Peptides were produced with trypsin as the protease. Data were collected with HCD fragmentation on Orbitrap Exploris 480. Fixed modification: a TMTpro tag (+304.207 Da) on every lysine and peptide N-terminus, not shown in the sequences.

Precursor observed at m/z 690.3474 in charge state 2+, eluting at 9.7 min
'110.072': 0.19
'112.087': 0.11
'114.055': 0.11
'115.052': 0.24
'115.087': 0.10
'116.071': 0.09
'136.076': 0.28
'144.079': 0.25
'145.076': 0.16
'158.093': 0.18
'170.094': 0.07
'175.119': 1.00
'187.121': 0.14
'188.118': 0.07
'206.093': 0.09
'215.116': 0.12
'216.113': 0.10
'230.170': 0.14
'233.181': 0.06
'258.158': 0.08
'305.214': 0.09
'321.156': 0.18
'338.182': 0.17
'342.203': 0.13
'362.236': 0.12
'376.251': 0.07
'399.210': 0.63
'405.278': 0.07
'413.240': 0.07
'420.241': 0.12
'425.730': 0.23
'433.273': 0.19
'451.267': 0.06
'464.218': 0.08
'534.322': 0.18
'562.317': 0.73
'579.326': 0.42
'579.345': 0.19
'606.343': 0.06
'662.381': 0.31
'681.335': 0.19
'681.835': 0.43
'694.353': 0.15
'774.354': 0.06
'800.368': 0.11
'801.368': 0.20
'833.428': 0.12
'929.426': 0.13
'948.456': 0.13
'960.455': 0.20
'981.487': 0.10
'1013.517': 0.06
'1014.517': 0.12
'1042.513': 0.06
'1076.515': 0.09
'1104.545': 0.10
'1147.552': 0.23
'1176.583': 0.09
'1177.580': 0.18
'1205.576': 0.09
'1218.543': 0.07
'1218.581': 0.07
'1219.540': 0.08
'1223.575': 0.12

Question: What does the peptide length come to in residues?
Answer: 9 amino acid residues.

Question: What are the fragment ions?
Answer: 175.12 [y1], 399.21 [y3], 681.84 [precursor-NH3++], 136.08 [immonium Y], 960.46 [y8], 110.07 [immonium H], 1177.58 [a8], 158.09 [y1-NH3], 420.24 [b1], 112.09 [immonium R-NH3], 981.49 [b6], 305.21 [cleaved tag], 1205.58 [b8], 774.35 [y6], 606.34 [b3]

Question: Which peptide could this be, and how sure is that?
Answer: DVSPYDHSR
Confidence in the match: very likely, 85%

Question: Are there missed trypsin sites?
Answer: No, none.